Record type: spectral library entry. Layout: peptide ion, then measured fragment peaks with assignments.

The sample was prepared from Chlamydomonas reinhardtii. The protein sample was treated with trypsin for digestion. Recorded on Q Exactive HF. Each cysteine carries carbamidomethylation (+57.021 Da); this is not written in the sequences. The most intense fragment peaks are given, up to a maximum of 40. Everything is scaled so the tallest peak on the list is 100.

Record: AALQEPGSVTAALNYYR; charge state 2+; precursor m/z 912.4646
242.150; I=1 [internal LQ] | 258.108; I=1 [internal QE] | 615.288; I=2 [y4] | 799.406; I=2 [y6] | 809.371; I=3 | 842.730; I=3 | 858.757; I=12 | 860.738; I=4
870.438; I=2 [y7] | 876.769; I=7 | 894.762; I=1 | 971.487; I=9 [y8] | 1070.557; I=4 [y9] | 1085.583; I=1 | 1214.611; I=3 [y11] | 1294.639; I=3 [y12-NH3]
1311.668; I=100 [y12] | 1440.698; I=14 [y13]
ID confidence: very strong